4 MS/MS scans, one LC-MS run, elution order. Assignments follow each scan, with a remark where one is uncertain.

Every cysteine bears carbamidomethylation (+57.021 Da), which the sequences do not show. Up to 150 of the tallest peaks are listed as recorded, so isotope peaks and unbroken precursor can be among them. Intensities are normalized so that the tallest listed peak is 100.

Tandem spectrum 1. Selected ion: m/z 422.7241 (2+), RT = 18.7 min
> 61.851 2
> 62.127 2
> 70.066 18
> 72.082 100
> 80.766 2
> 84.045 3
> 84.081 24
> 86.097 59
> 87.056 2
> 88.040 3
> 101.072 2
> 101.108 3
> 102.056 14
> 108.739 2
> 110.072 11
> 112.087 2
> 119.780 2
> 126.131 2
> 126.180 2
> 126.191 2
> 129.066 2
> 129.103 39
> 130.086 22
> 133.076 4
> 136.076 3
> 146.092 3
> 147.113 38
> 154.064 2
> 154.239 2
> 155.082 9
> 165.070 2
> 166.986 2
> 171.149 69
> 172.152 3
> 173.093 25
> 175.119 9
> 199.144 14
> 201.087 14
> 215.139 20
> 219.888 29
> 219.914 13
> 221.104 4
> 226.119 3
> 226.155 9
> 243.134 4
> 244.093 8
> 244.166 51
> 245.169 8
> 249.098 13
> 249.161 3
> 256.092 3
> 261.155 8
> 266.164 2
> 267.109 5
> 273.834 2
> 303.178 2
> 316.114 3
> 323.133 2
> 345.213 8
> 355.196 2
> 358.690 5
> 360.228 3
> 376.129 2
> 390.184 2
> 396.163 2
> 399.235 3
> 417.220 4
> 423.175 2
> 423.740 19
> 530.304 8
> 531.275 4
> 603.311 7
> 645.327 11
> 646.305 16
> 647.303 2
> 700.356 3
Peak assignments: y1+ +K at 147.113, y2+ +P at 244.166, y5+ +SAE at 531.275, y6+ +D at 646.305, b2+ +VV at 199.144, y1-H2O+ at 129.103, y1-NH3+ at 130.086, y2-H2O+ at 226.155, y3-H2O+ at 355.196, a2+ at 171.149, Imm-P at 70.066, Imm-V at 72.082, Imm-E-H2O at 84.045, Imm-K-NH3 at 84.081, Imm-D at 88.040, Imm-K at 101.108, Imm-E at 102.056, a2+ iso1 at 172.152, y2+ iso1 at 245.169, y6+ iso1 at 647.303
Plausible peptides:
1) VVDSAEPK 45%
Further peaks fit a co-eluting peptide: AEDLNQR (2+), giving y1+ at 175.119, b2+ at 201.087, y2+ at 303.178, b3+ at 316.114, y3+ at 417.220, y4+ at 530.304, y5+ at 645.327

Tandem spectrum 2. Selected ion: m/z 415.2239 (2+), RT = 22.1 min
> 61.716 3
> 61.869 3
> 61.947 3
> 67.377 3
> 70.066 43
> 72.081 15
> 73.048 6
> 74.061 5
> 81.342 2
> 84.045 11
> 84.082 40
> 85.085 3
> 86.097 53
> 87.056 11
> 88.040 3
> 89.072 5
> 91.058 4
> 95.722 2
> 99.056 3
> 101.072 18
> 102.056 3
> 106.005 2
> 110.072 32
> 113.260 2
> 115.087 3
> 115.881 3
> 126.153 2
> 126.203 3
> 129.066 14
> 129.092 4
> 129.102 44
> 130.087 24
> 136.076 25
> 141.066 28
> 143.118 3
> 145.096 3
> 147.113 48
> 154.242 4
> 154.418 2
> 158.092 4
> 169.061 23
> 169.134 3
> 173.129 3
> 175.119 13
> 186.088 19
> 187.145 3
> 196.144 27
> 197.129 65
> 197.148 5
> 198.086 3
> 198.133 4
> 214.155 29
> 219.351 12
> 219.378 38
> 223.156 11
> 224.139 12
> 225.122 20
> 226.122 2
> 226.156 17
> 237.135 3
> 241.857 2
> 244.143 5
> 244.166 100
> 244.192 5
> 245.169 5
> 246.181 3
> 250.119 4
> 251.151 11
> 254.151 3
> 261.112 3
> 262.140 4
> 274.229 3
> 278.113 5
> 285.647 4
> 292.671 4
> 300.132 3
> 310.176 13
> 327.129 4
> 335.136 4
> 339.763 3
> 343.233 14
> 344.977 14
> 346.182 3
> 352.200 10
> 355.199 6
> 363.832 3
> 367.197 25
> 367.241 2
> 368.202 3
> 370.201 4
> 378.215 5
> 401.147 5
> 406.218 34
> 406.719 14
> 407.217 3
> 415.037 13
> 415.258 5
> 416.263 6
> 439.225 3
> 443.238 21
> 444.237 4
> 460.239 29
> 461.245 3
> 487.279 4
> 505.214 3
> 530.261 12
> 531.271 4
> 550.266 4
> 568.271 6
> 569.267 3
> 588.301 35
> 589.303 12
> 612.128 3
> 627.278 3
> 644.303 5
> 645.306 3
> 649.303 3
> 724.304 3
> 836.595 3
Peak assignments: y1+ +K at 147.113, y2+ +P at 244.166, y4+ +SE at 460.239, y6+ +GA at 588.301, y1-H2O+ at 129.102, y1-NH3+ at 130.087, y2-H2O+ at 226.156, y3-H2O+ at 355.199, y6-H2O++ at 285.647, b2-H2O+ at 224.139, b2-NH3+ at 225.122, b4-H2O+ at 352.200, b5-H2O+ at 439.225, b6-H2O+ at 568.271, a1+ at 101.072, a2+ at 214.155, p-H2O++ at 406.218, Imm-P at 70.066, Imm-E-H2O at 84.045, Imm-K-NH3 at 84.082, Imm-L/I at 86.097, Imm-E at 102.056, Imm-K-NH3 iso1 at 85.085, y2+ iso1 at 245.169, p-H2O++ iso1 at 406.719, p-H2O++ iso2 at 407.217, y4+ iso1 at 461.245, y6+ iso1 at 589.303
Plausible peptides:
1) QLGASEPK 75%

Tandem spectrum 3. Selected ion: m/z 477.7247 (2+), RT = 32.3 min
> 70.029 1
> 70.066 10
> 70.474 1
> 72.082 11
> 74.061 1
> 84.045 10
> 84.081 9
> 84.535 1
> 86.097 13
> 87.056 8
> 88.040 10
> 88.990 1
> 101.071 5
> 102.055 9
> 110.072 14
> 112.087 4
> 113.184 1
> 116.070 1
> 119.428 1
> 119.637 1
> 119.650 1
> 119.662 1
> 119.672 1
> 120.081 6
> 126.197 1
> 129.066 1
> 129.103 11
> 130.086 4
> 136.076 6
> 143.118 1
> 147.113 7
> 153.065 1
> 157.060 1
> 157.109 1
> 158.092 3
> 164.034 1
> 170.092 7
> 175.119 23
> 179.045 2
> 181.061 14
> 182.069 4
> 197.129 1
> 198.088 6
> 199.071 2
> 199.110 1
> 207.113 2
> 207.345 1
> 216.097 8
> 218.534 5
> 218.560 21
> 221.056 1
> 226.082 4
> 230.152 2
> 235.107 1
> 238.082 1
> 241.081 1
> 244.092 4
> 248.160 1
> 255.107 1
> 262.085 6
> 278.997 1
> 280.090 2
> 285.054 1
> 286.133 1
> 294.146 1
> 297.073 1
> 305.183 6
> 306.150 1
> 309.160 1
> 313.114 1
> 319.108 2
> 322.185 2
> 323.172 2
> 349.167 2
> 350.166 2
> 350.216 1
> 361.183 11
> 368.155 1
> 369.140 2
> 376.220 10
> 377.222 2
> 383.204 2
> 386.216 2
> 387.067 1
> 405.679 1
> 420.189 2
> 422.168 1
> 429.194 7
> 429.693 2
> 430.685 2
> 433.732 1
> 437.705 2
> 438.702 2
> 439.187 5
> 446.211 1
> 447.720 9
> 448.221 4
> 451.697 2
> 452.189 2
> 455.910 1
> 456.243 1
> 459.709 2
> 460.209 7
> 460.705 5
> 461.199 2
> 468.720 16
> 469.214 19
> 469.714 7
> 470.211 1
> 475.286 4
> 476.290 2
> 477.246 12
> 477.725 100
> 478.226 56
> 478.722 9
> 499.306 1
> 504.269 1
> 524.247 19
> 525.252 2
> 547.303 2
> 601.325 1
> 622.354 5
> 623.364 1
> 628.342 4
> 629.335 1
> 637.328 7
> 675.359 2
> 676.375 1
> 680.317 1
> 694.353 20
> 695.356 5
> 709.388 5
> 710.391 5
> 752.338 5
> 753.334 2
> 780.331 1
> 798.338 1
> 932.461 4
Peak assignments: nothing assigned
Plausible peptides: none found
A peptide near this m/z would explain some peaks: NM[Oxidation]GLYGER (2+), giving y1+ at 175.119, b2+ at 262.085, b3+ at 319.108, y3+ at 361.183, y4+ at 524.247, y5+ at 637.328, y6+ at 694.353

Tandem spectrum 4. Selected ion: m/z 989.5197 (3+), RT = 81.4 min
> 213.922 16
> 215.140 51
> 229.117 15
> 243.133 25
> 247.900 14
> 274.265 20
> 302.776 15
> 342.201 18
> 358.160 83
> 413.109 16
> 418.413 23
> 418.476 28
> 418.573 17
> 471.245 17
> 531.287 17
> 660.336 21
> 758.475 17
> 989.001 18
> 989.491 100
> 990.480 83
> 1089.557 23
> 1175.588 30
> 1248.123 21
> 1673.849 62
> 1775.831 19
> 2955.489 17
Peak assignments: nothing assigned
Plausible peptides: not identified

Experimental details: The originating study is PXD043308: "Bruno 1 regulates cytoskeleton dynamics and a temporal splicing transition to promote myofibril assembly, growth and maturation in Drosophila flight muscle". The sample comes from Drosophila melanogaster. Sample conditions: material: flight muscle. Cleavage enzyme: trypsin. Spectra were acquired by HCD fragmentation; the instrument was Q Exactive HF.